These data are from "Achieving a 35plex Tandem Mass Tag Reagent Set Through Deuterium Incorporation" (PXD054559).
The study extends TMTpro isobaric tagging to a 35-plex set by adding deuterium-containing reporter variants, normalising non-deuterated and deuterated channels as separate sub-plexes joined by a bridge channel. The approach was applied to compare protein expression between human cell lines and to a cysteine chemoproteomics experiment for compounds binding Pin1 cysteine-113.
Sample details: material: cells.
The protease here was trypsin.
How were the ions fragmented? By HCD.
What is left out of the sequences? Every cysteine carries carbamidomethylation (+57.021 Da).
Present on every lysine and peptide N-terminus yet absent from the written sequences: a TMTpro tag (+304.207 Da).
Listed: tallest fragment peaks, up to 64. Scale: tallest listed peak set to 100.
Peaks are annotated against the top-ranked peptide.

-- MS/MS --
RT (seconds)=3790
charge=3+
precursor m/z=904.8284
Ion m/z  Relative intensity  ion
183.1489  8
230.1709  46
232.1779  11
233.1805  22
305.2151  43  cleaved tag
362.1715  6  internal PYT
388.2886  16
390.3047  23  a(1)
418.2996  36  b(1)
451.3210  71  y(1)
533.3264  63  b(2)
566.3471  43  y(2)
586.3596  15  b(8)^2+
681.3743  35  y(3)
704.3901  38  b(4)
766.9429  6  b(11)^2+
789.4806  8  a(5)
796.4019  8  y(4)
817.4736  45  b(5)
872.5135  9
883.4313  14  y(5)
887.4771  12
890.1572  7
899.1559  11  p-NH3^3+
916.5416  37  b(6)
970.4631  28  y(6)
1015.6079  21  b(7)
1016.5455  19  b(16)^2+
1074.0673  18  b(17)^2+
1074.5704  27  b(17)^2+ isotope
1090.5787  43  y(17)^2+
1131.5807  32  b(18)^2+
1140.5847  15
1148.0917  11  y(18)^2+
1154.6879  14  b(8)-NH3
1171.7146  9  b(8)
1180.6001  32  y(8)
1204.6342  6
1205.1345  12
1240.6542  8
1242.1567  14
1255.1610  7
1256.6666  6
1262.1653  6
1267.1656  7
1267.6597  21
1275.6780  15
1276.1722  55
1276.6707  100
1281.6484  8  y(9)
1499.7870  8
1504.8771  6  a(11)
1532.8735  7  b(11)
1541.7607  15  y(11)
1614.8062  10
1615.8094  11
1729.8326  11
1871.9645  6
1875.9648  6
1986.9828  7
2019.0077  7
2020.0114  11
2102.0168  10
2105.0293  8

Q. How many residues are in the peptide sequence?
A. Peptide length = 19 residues.

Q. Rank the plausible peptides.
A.
- IDGNLVVRPYTPISSDDDK (99%)

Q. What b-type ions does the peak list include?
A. b1, b2, b4, b5, b6, b7, b8, b11, b16, b17 and b18.

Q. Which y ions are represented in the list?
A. y1, y2, y3, y4, y5, y6, y8, y9, y11, y17 and y18.

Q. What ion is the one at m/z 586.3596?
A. Peak m/z 586.3596 -> b(8)^2+: the first 8 residues (IDGNLVVR), charge 2+.